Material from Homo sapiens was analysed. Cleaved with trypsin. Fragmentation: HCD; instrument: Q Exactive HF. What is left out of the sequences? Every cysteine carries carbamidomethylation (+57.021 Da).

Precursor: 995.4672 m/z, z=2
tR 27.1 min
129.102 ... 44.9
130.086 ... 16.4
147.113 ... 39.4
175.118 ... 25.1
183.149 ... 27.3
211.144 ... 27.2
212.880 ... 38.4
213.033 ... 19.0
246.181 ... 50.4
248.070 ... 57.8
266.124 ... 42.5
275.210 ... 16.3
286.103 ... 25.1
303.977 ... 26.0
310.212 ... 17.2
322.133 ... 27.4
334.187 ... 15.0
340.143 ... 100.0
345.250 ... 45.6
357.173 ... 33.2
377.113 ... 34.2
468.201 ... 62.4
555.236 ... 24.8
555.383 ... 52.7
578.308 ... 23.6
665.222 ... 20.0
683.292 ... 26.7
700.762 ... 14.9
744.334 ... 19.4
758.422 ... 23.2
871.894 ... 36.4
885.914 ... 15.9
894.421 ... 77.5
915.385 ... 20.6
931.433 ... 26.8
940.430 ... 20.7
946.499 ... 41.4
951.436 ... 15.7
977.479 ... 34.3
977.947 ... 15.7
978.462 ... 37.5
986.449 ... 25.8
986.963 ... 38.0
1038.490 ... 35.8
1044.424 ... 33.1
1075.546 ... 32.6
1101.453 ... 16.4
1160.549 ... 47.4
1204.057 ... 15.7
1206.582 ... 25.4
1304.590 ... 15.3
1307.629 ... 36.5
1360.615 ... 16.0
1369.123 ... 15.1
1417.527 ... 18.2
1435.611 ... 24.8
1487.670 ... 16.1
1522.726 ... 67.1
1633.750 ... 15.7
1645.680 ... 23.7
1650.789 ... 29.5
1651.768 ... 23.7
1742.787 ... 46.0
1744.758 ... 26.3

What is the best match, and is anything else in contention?
AMHQSQTMEGCSSPIVVK - very high

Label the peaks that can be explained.
mz,ion
129.102,y1-H2O
130.086,y1-NH3
147.113,y1
183.149,internal PI-CO
211.144,internal PI
246.181,y2
248.070,internal CS
266.124,internal HQ
310.212,internal PIV
322.133,b3-H2O
340.143,b3
345.250,y3
468.201,b4
555.236,b5
555.383,y5
683.292,b6
885.914,y16-NH3^2
894.421,y16^2
915.385,b8
946.499,y9
951.436,y17-NH3^2
986.449,p-H2O^2
986.963,p-NH3^2
1044.424,b9
1075.546,y10
1101.453,b10
1206.582,y11
1307.629,y12
1417.527,b13-H2O
1522.726,y14
1633.750,y15-NH3
1645.680,b15
1650.789,y15
1744.758,b16